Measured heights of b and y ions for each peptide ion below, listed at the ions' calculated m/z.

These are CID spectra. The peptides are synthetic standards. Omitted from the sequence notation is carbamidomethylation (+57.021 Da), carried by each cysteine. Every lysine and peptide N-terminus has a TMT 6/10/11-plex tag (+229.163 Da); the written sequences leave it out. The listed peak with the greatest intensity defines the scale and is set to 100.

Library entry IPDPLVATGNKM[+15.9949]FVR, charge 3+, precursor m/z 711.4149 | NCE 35
(343.254 36.35) = b1
(555.334 90.92) = b3
(684.387 9.09) = y10 2+
(789.455 90.92) = y12 2+
(864.539 18.18) = b6
(895.495 100.00) = y14 2+
(979.563 18.18) = b14 2+

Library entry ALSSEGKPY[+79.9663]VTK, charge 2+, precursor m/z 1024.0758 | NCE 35
(301.207 3.00) = b1
(376.276 9.00) = y1
(414.291 10.00) = b2
(477.323 10.00) = y2
(501.323 8.00) = b3
(566.342 2.00) = b7 2+
(576.392 4.00) = y3
(588.355 6.00) = b4
(665.880 7.00) = y7 2+
(717.398 32.01) = b5
(730.402 1.00) = y8 2+
(774.419 12.00) = b6
(785.918 3.00) = b10 2+
(817.434 8.00) = y10 2+
(819.422 5.00) = y4
(836.442 17.00) = b11 2+
(873.976 11.00) = y11 2+
(916.474 100.00) = y5
(1131.677 96.00) = b7
(1273.732 5.00) = y6
(1330.754 30.00) = y7
(1459.796 1.00) = y8
(1471.760 2.00) = b9
(1546.828 6.00) = y9
(1570.828 5.00) = b10
(1633.860 5.00) = y10
(1671.876 2.00) = b11
(1746.944 3.00) = y11

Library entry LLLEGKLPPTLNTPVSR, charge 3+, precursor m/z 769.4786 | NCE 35
(343.254 9.38) = b1
(456.338 9.38) = b2
(458.272 3.12) = y4
(541.304 21.88) = y10 2+
(556.876 56.25) = b6 2+
(559.320 6.25) = y5
(569.422 6.25) = b3
(613.418 100.00) = b7 2+
(661.944 6.25) = b8 2+
(673.363 6.25) = y6
(698.465 9.38) = b4
(710.471 12.50) = b9 2+
(755.486 21.88) = b5
(760.994 6.25) = b10 2+
(786.447 6.25) = y7
(804.985 31.25) = y13 2+
(817.536 6.25) = b11 2+
(869.507 3.12) = y14 2+
(874.558 3.12) = b12 2+
(887.495 9.38) = y8
(925.082 9.38) = b13 2+
(926.049 15.62) = y15 2+
(973.608 3.12) = b14 2+
(982.591 21.88) = y16 2+
(984.547 9.38) = y9
(1066.658 3.12) = b16 2+
(1081.600 59.38) = y10
(1112.744 3.12) = b6
(1194.684 6.25) = y11
(1225.828 6.25) = b7

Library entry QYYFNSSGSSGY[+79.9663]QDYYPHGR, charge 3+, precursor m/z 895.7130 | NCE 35
(315.161 1.00) = y5 2+
(358.229 4.00) = b1
(369.199 4.00) = y3
(454.206 2.00) = y7 2+
(466.252 100.00) = y4
(518.236 3.00) = y8 2+
(521.292 8.00) = b2
(629.315 56.98) = y5
(639.751 2.00) = y9 2+
(668.261 6.00) = y10 2+
(684.355 26.00) = b3
(711.777 16.00) = y11 2+
(755.293 8.00) = y12 2+
(783.804 8.00) = y13 2+
(792.379 23.00) = y6
(827.320 11.00) = y14 2+
(831.424 38.99) = b4
(870.836 15.00) = y15 2+
(907.406 12.00) = y7
(927.858 4.00) = y16 2+
(945.467 28.00) = b5
(1001.392 5.00) = y17 2+
(1032.499 17.00) = b6
(1035.464 11.00) = y8
(1119.531 22.00) = b7
(1164.455 4.00) = y19 2+
(1176.552 15.00) = b8
(1227.499 15.00) = b18 2+
(1256.010 7.00) = b19 2+
(1263.584 22.00) = b9
(1278.494 10.00) = y9
(1335.515 8.00) = y10
(1350.616 14.00) = b10
(1407.638 4.00) = b11
(1422.547 3.00) = y11
(1509.579 1.00) = y12
(1566.601 2.00) = y13
(1650.667 4.00) = b12
(1653.633 1.00) = y14
(1778.726 2.00) = b13
(1893.753 1.00) = b14

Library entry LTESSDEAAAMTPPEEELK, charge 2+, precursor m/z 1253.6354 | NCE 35
(376.276 4.00) = y1
(444.302 1.00) = b2
(489.360 4.00) = y2
(573.345 5.00) = b3
(618.402 6.00) = y3
(660.377 3.00) = b4
(747.445 7.00) = y4
(862.436 27.00) = b6
(876.488 2.00) = y5
(973.540 10.00) = y6
(991.478 13.00) = b7
(1062.515 18.01) = b8
(1070.593 100.00) = y7
(1133.552 25.00) = b9
(1171.641 27.00) = y8
(1204.589 37.01) = b10
(1302.681 15.00) = y9
(1335.630 28.00) = b11
(1373.718 16.00) = y10
(1436.678 50.98) = b12
(1444.755 12.00) = y11
(1515.793 7.00) = y12
(1533.730 1.00) = b13
(1644.835 13.00) = y13
(1759.862 4.00) = y14
(1846.894 2.00) = y15
(1933.926 4.00) = y16

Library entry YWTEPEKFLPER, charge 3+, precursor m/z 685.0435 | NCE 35
(393.234 8.00) = b1
(401.214 7.00) = y3
(509.816 25.00) = y6 2+
(514.298 4.00) = y4
(574.337 38.99) = y7 2+
(579.313 8.00) = b2
(622.864 100.00) = y8 2+
(661.367 10.00) = y5
(696.882 8.00) = b7 2+
(737.909 13.00) = y10 2+
(770.416 24.00) = b8 2+
(809.403 33.01) = b4
(826.958 36.01) = b9 2+
(830.948 27.00) = y11 2+
(875.484 1.00) = b10 2+
(940.006 47.00) = b11 2+
(1018.625 1.00) = y6
(1035.499 7.00) = b6
(1244.720 2.00) = y8